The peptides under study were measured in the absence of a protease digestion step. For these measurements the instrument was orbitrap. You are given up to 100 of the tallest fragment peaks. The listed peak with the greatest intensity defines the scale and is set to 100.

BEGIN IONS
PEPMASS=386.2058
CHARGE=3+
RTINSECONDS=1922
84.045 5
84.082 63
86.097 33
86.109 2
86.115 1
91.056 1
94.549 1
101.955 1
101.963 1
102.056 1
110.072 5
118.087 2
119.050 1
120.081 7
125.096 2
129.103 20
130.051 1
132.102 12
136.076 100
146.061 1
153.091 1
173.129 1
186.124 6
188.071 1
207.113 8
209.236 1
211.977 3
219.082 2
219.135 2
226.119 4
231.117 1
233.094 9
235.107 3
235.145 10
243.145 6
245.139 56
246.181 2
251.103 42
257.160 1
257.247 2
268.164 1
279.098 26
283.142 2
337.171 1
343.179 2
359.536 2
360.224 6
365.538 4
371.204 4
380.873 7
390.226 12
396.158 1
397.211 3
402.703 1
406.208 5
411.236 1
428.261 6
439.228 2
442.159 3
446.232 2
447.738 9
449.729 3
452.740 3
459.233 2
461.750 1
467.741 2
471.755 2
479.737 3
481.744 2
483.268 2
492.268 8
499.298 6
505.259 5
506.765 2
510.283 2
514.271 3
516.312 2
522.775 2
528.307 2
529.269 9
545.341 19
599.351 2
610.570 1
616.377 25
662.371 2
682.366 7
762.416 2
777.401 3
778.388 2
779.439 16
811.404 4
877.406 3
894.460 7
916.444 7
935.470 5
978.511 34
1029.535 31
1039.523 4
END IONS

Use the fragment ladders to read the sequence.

Precursor at m/z 386.2058 and 3+, hence neutral mass 1155.596 Da.

y series, read from the C-terminus, starting from water plus a proton (19.018):
y1 118.087: +99.069 = V
y2 246.181: +128.094 = K
y3 360.224: +114.043 = N
y5 545.341: +185.117 = tentatively G + K, order unknown
y6 616.377: +71.036 = A
y7 779.439: +163.062 = Y
y8 894.460: +115.021 = D
Difference between MH+ and the last y ion: 262.14 = tentatively V + Y, order unknown

Together the steps give {262.14}DYA{185.117}NKV, with each open stretch written as its mass.

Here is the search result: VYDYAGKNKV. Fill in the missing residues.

VY weighs 262.132, for the gap of 262.14.
GK weighs 185.116, for the gap of 185.117.
The peptide's calculated mass is 1155.592 Da.

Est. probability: 0.99
Fragment annotation:
ion	m/z
Imm-K-NH3	84.082
y1	118.087
Imm-Y	136.076
a2	235.145
y2	246.181
internal AGK	257.160
y3	360.224
internal AGKN	371.204
y7++	390.226
internal GKNK	428.261
y8-NH3++	439.228
internal YDY	442.159
y8++	447.738
y5-NH3	528.307
y9++	529.269
y5	545.341
y6-NH3	599.351
y6	616.377
y7-NH3	762.416
y7	779.439
y8	894.460
b9	1039.523